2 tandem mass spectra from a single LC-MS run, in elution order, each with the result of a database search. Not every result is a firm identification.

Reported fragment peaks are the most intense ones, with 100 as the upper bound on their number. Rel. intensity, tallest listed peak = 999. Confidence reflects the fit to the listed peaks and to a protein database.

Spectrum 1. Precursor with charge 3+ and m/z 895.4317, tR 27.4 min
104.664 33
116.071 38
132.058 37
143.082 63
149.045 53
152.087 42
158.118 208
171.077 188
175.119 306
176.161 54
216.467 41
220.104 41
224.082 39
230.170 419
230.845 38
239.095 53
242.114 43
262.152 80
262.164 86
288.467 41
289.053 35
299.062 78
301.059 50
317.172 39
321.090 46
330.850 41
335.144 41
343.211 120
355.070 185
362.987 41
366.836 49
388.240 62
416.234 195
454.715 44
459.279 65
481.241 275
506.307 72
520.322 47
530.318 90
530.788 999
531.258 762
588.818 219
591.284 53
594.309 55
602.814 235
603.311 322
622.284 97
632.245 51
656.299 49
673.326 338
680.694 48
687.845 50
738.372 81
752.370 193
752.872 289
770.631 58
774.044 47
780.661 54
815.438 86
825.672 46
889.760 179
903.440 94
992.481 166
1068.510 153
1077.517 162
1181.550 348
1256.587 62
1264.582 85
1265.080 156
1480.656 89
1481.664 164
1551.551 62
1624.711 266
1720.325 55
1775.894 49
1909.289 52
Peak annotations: nothing assigned
Candidates: unidentified

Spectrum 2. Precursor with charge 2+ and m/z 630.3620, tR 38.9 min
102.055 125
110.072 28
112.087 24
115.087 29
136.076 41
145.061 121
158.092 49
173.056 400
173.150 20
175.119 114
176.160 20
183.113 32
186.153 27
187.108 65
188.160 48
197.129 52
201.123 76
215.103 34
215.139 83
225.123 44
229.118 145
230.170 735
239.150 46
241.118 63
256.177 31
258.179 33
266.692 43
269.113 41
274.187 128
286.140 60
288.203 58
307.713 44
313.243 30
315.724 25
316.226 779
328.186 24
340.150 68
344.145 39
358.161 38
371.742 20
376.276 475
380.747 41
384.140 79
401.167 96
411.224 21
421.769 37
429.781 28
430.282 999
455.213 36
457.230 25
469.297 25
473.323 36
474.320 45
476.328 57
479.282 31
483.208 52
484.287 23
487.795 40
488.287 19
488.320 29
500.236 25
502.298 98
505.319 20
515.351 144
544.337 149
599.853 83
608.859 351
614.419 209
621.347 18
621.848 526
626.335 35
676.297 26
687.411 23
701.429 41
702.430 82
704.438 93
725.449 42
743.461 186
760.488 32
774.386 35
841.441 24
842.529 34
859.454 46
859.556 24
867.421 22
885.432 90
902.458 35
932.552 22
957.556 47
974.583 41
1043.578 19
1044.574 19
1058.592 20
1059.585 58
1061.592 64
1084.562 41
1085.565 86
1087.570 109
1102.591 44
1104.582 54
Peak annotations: nothing assigned
Candidates: not identified

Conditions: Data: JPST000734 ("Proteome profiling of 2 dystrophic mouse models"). Organism(s): Mus musculus. Experimental condition: strain: C57BL/6 background; material: tibialis anterior muscle; health: mixed: healthy and Duchenne muscular dystrophy models; time: 16 weeks of age; multiplexed genotypes: wild type, mdx, mdx52 (3 mice each); fraction: IEF fraction 23. Digestion: trypsin. The spectra come from Q Exactive, and fragmentation was by HCD.